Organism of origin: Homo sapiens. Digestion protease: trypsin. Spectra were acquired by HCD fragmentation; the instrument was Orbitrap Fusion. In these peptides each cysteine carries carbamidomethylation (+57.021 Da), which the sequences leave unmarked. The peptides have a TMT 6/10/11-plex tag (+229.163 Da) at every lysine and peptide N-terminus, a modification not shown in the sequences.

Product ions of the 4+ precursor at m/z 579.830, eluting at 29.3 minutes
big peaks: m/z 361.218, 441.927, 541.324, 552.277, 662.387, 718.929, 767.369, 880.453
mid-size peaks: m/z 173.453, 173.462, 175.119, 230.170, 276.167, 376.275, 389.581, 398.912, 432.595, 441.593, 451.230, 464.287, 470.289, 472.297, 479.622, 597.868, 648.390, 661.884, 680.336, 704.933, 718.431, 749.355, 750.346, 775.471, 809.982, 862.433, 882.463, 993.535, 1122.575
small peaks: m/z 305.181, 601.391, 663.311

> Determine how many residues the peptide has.
Residues: 15.

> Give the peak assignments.
- 175.119: y_1 +R
- 451.230: y_3 +FE
- 552.277: y_4 +T
- 680.336: y_5 +Q
- 767.369: y_6 +S
- 880.453: y_7 +L
- 993.535: y_8 +I
- 1122.575: y_9 +E
- 472.297: b_2 +EL
- 305.181: b_3^2 +H
- 541.324: b_5^2 +KD
- 361.218: b_5^3
- 597.868: b_6^2 +I
- 398.912: b_6^3
- 662.387: b_7^2 +E
- 441.927: b_7^3
- 718.929: b_8^2 +I
- 479.622: b_8^3
- 775.471: b_9^2 +L
- 663.311: y_5-NH3
- 749.355: y_6-H2O
- 750.346: y_6-NH3
- 862.433: y_7-H2O
- 809.982: b_10-H2O^2
- 230.170: intact tag

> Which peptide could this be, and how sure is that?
{"ELHKDIEILSQTFER": 0.99}

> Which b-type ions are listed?
b2, b3, b5, b6, b7, b8 and b9.

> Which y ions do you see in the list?
y1, y3, y4, y5, y6, y7, y8 and y9.

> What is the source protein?
Dynein regulatory complex subunit 2 (CCDC65, Q8IXS2), residues 76 to 90.

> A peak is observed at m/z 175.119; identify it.
m/z 175.119, ion y_1, the last residue (R), charge 1+.